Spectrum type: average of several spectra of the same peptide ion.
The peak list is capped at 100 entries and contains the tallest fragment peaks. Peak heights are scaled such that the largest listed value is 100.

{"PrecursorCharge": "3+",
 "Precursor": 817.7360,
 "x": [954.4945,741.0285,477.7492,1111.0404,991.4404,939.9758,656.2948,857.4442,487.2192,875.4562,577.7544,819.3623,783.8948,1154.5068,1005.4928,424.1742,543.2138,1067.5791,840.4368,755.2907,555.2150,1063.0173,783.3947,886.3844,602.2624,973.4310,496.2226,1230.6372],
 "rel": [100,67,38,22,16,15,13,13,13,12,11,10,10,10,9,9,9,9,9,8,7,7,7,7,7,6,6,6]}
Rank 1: ETPNMEAIYTAYIPPC(cam)LKPDK
Match confidence: highly likely, 90%
Could also be: -
PTMs: carbamidomethylation on C16; Chemical formula: C110H171N25O34S2; Calculated monoisotopic mass: 2450.1862 Da; Intensity explained: 79%; Backbone bonds with an ion: 9 of 20
Marked peaks:
- b4-H2O+, 424.1742
- y8++, 477.7492
- int. PNMEA, 543.2138
- b5-H2O+, 555.2150
- int. PNMEAI, 656.2948
- y19+++, 741.0285
- b7-H2O+, 755.2907
- y13++, 783.3947
- y13++ 13C, 783.8948
- y7+, 857.4442
- y15++, 875.4562
- b8+, 886.3844
- y16++, 939.9758
- y8+, 954.4945
- y17++, 1005.4928
- y9+, 1067.5791
- y19++, 1111.0404
- y10+, 1230.6372

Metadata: The sample material stems from Zea mays. Fragmentation = CID.